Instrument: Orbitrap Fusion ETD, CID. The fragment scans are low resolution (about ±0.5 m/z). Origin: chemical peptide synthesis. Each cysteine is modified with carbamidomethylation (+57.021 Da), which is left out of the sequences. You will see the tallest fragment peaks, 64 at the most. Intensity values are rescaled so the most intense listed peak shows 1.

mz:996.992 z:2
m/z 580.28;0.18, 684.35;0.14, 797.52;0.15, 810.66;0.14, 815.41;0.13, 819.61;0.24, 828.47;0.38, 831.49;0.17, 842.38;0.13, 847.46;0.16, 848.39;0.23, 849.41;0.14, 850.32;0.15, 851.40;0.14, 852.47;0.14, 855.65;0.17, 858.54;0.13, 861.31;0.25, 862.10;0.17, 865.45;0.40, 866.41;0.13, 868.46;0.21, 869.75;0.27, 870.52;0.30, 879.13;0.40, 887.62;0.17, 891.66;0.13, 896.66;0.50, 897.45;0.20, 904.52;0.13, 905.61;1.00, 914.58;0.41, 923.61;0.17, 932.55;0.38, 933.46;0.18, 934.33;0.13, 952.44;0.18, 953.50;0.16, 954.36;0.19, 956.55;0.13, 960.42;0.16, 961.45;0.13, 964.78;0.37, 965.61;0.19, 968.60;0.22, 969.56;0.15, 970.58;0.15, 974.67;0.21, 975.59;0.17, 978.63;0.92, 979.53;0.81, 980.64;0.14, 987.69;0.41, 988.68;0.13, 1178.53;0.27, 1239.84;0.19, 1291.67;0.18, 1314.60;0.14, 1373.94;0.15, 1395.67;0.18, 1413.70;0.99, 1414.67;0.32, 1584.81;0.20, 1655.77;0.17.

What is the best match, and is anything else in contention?
ELSSWVLAQHYVGNATAF
Assignment confidence: near certain

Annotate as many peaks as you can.
580.28 → y6
684.35 → b6-H2O
797.52 → b7-H2O
815.41 → b7
828.47 → b15++
842.38 → y8
858.54 → a8
868.46 → b8-H2O
879.13 → b16++
914.58 → b17++
932.55 → y17++
987.69 → parent-H2O++
1178.53 → y11
1291.67 → y12
1314.60 → b11
1395.67 → b12-H2O
1413.70 → b12
1414.67 → b12 isotope
1584.81 → b14
1655.77 → b15

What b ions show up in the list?
b7, b11, b12, b14, b15, b16 and b17.

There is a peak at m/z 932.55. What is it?
m/z 932.55, ion y17++, the last 17 residues (LSSWVLAQHYVGNATAF), charge 2+.

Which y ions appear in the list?
y6, y8, y11, y12 and y17.